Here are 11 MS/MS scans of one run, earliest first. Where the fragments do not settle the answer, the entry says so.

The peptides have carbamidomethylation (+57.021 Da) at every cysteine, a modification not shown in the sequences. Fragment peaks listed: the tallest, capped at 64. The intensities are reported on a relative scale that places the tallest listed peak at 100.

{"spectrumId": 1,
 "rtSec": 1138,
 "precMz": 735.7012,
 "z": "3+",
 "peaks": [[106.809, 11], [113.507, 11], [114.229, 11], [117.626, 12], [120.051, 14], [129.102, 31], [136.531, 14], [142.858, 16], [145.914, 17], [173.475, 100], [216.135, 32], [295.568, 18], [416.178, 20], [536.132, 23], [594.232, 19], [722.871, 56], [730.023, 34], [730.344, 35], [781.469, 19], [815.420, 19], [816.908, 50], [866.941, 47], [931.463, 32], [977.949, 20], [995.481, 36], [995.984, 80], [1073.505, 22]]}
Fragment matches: 722.871 -> y14^2, 816.908 -> y16^2 +ST, 995.481 -> y19^2 +EEV, 216.135 -> b2 +SK, 129.102 -> y1-H2O, 730.023 -> precursor-NH3^3, 995.984 -> y19^2 isotope
Shortlist:
1. SKEEVSTPATAATEKDEAVNK, probability 60%
2. anything else, probability 40%

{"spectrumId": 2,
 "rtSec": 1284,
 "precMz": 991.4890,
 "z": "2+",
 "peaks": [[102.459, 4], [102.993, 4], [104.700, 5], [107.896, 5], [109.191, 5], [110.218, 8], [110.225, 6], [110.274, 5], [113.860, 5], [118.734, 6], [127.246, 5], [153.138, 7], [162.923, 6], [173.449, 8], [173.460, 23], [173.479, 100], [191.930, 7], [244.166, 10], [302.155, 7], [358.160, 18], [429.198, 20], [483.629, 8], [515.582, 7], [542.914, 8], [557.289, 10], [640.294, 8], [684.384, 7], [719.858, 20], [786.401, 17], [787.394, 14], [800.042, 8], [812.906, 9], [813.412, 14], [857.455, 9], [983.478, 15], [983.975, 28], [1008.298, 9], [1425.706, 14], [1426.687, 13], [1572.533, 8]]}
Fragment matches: 244.166 -> y2 +PK, 786.401 -> y8, 1425.706 -> y15, 812.906 -> y17^2 +AK, 358.160 -> b3 +LED, 429.198 -> b4 +A, 557.289 -> b5 +K, 983.478 -> b9, 813.412 -> y17^2 isotope
Shortlist:
1. LEDAKPEEAAAAPASSEAPK, probability 90%
Theoretical neutral mass: 1980.9640 Da; Error: -0.3 ppm; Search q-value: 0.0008; Residues whose order the peaks leave open: L1-D3, P6-A9, P13-A18, P19-K20

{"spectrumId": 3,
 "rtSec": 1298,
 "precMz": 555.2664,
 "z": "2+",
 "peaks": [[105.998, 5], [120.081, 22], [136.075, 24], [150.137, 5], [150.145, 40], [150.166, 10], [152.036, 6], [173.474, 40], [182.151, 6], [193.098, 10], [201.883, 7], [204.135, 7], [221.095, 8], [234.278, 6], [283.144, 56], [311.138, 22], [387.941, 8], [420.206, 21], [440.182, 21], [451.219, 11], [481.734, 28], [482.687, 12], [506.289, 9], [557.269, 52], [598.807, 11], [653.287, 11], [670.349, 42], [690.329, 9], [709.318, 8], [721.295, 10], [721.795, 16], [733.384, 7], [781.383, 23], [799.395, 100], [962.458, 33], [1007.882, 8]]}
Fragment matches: 204.135 -> y2 +GK, 420.206 -> y4 +SE, 557.269 -> y5 +H, 670.349 -> y6 +I, 799.395 -> y7 +E, 962.458 -> y8 +Y, 481.734 -> y8^2, 311.138 -> b2 +FY, 440.182 -> b3 +E, 690.329 -> b5 +IH, 781.383 -> y7-H2O, 283.144 -> a2, 120.081 -> imm F, 136.075 -> imm Y
Shortlist:
1. FYEIHSEGK, probability 99%
Theoretical neutral mass: 1108.5189 Da; Error: -0.6 ppm; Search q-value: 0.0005; Residues whose order the peaks leave open: S6-E7, G8-K9

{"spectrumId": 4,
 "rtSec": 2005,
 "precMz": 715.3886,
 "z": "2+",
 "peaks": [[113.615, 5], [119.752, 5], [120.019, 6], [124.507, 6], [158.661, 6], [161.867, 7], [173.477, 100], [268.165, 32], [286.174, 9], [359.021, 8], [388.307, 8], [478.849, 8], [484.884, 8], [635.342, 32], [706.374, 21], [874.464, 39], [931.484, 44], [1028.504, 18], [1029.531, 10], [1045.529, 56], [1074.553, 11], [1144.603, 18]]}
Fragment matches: 635.342 -> y5, 706.374 -> y6 +A, 874.464 -> y8 +PA, 931.484 -> y9 +G, 1045.529 -> y10 +N, 1144.603 -> y11 +V, 286.174 -> b3 +ATI, 1028.504 -> y10-NH3, 268.165 -> b3-H2O
Shortlist:
1. ATIVNGPAAPYVEK, probability 90%
Theoretical neutral mass: 1428.7613 Da; Error: +1.0 ppm; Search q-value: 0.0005; Residues whose order the peaks leave open: A1-I3, P7-A8, P10-K14

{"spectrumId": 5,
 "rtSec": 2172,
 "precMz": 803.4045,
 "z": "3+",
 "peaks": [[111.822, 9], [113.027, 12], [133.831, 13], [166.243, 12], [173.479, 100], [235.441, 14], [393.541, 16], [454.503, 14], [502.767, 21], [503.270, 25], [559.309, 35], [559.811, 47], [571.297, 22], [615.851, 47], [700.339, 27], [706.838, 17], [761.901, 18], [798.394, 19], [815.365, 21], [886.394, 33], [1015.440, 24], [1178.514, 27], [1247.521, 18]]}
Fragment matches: 571.297 -> y5, 700.339 -> y6 +E, 815.365 -> y7 +D, 886.394 -> y8 +A, 1015.440 -> y9 +E, 1178.514 -> y10 +Y, 502.767 -> b10^2, 559.309 -> b11^2 +I, 615.851 -> b12^2 +I, 761.901 -> b14^2 +YE, 503.270 -> b10^2 isotope, 559.811 -> b11^2 isotope
Shortlist:
1. HAIARPDATAIIYEADEPNQGR, probability 90%
Theoretical neutral mass: 2407.1880 Da; Error: +1.5 ppm; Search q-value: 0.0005; Residues whose order the peaks leave open: H1-A10, P18-R22

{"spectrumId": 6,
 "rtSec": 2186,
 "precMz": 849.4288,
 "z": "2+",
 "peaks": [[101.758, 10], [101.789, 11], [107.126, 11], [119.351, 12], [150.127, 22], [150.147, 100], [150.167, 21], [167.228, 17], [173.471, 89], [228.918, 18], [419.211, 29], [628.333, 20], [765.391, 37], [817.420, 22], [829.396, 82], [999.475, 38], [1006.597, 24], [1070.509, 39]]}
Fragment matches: 419.211 -> y3 +PM(+15.99)R, 829.396 -> y7, 999.475 -> y9 +GL, 1070.509 -> y10 +A, 628.333 -> b7, 765.391 -> y7-CH4SO
Shortlist:
1. AASDIAVAGLPPTDPM(+15.99)R, probability 90%
Theoretical neutral mass: 1696.8454 Da; Error: -1.4 ppm; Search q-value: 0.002; Residues whose order the peaks leave open: A1-V7, G9-L10, P11-D14, P15-R17

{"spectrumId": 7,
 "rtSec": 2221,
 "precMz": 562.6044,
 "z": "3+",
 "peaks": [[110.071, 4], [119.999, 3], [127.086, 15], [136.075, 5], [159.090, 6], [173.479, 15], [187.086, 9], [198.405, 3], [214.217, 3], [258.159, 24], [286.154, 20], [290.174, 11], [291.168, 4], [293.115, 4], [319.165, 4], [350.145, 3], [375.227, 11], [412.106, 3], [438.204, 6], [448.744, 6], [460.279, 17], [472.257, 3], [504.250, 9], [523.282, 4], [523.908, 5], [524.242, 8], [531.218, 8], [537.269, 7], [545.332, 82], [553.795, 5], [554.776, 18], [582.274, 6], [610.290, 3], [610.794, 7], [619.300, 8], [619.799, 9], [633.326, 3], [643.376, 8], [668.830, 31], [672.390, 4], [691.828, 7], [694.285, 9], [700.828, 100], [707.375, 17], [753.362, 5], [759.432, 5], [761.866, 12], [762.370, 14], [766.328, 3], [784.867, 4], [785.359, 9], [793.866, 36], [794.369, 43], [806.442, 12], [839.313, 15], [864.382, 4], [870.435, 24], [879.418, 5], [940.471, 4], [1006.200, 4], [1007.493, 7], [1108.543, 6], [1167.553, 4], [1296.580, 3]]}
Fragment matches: 291.168 -> y3 +GSK, 438.204 -> y4 +M(+15.99), 537.269 -> y5 +V, 707.375 -> y7 +GI, 870.435 -> y8 +Y, 1007.493 -> y9 +H, 504.250 -> y9^2, 1108.543 -> y10 +T, 554.776 -> y10^2, 619.300 -> y11^2 +E, 700.828 -> y12^2 +Y, 793.866 -> y13^2 +W, 286.154 -> b2 +VW, 633.326 -> y6-NH3, 643.376 -> y7-CH4SO, 806.442 -> y8-CH4SO, 610.290 -> y11-H2O^2, 668.830 -> y12-CH4SO^2, 691.828 -> y12-H2O^2, 761.866 -> y13-CH4SO^2, 784.867 -> y13-H2O^2, 785.359 -> y13-NH3^2, 258.159 -> a2, 293.115 -> YE internal, 531.218 -> YETH internal, 110.071 -> imm H, 136.075 -> imm Y, 159.090 -> imm W, 619.799 -> y11^2 isotope, 762.370 -> y13-CH4SO^2 isotope, 794.369 -> y13^2 isotope
Shortlist:
1. VWYETHYGIVM(+15.99)GSK, probability 99%
Theoretical neutral mass: 1684.7919 Da; Error: -0.3 ppm; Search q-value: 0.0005; Residues whose order the peaks leave open: G8-I9, G12-K14

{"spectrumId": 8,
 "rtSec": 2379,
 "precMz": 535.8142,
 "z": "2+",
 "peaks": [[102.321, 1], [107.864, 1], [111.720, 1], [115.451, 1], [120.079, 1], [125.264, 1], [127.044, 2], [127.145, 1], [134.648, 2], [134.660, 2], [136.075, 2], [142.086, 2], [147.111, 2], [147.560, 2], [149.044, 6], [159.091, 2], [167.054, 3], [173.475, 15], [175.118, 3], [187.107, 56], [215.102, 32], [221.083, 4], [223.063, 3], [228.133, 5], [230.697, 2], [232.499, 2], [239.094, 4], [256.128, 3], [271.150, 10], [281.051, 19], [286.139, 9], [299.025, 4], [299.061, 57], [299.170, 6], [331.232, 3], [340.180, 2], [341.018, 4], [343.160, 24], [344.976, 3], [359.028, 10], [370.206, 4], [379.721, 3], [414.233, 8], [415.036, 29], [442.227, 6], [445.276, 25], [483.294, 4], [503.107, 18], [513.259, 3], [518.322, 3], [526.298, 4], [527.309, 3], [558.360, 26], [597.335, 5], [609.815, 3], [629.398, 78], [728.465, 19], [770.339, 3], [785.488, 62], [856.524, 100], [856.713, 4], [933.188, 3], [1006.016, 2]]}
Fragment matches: 147.111 -> y1 +K, 331.232 -> y3 +AL, 445.276 -> y5 +GG, 558.360 -> y6 +L, 629.398 -> y7 +A, 728.465 -> y8 +V, 785.488 -> y9 +G, 856.524 -> y10 +A, 215.102 -> b2 +DV, 286.139 -> b3 +A, 343.160 -> b4 +G, 442.227 -> b5 +V, 513.259 -> b6 +A, 187.107 -> a2, 414.233 -> a5, 228.133 -> VAG internal, 299.170 -> AGVA internal
Shortlist:
1. DVAGVALGGALK, probability 99%
Theoretical neutral mass: 1069.6132 Da; Error: +0.6 ppm; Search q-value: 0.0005; Residues whose order the peaks leave open: D1-V2, A10-L11

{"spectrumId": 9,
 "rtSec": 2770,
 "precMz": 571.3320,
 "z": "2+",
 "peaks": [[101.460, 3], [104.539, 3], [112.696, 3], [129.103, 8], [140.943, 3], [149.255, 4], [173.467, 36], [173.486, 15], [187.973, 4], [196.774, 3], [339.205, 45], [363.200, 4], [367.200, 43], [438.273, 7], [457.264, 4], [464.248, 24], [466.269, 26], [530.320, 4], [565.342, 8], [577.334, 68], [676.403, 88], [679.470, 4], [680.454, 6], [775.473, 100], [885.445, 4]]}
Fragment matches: 363.200 -> y3 +TSR, 464.248 -> y4 +T, 577.334 -> y5 +L, 676.403 -> y6 +V, 775.473 -> y7 +V, 367.200 -> b4, 466.269 -> b5 +V, 565.342 -> b6 +V, 339.205 -> a4, 438.273 -> a5
Shortlist:
1. (-17.03)-QVGVVVLTTSR, probability 99%
Theoretical neutral mass: 1140.6503 Da; Error: -0.7 ppm; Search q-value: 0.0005; Residues whose order the peaks leave open: Q1-V4, T9-R11

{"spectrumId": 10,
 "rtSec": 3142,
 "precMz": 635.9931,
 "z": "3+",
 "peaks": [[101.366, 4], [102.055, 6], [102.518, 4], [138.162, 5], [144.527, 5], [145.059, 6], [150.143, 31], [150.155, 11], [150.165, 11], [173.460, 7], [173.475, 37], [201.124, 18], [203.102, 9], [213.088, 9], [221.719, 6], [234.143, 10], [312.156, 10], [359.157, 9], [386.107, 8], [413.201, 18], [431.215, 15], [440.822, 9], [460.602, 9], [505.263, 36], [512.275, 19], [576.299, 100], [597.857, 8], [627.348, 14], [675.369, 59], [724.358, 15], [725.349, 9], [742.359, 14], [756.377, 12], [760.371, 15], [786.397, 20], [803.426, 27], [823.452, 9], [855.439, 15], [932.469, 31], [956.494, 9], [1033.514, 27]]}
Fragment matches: 234.143 -> y2 +SK, 505.263 -> y5 +GDV, 576.299 -> y6 +A, 675.369 -> y7 +V, 803.426 -> y8 +Q, 932.469 -> y9 +E, 1033.514 -> y10 +T, 201.124 -> b2 +VT, 431.215 -> b4 +ET, 760.371 -> b7 +VTE, 786.397 -> y8-NH3, 312.156 -> b3-H2O, 413.201 -> b4-H2O, 512.275 -> b5-H2O, 742.359 -> b7-H2O, 855.439 -> b8-H2O, 956.494 -> b9-H2O, 359.157 -> TEQ internal, 102.055 -> imm E
Shortlist:
1. VTETVTEITEQVAGDVSK, probability 99%
Theoretical neutral mass: 1904.9579 Da; Error: -0.2 ppm; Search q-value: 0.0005; Residues whose order the peaks leave open: V1-T2, E3-T4, V5-E7, G14-V16, S17-K18

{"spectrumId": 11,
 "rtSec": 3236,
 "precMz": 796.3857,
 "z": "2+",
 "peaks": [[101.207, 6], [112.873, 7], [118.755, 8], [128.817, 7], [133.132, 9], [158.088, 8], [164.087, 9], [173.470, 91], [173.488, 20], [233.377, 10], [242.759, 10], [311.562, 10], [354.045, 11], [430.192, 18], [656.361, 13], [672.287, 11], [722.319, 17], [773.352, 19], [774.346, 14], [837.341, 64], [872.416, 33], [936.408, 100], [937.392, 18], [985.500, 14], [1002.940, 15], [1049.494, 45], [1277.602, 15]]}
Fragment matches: 722.319 -> y6, 837.341 -> y7 +D, 936.408 -> y8 +V, 1049.494 -> y9 +L, 1277.602 -> y11 +DL, 430.192 -> b4, 656.361 -> b6 +LL, 872.416 -> y8-CH4SO, 985.500 -> y9-CH4SO
Shortlist:
1. NSLDLLVDEAEM(+15.99)AR, probability 90%
Theoretical neutral mass: 1590.7559 Da; Error: +0.6 ppm; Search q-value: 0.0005; Residues whose order the peaks leave open: N1-L3, E9-R14

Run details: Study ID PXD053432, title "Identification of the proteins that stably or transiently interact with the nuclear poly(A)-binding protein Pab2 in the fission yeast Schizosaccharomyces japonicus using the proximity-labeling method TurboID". Sampled organism(s): Schizosaccharomyces japonicus. The study asks which proteins stably or transiently associate with the nuclear poly(A)-binding protein Pab2 in fission yeast Schizosaccharomyces japonicus, as part of work on Pab2's role in centromeric heterochromatin. Biotinylated proteins from a strain expressing Pab2-TurboID were compared with those from the untagged parental strain. Sample conditions: material: vegetative cells; genotype: parental strain (untagged); treatment: no bait (parental control); extract: streptavidin enrichment of biotinylated proteins. Protease used: trypsin. Instrument and fragmentation method: Orbitrap Fusion, HCD.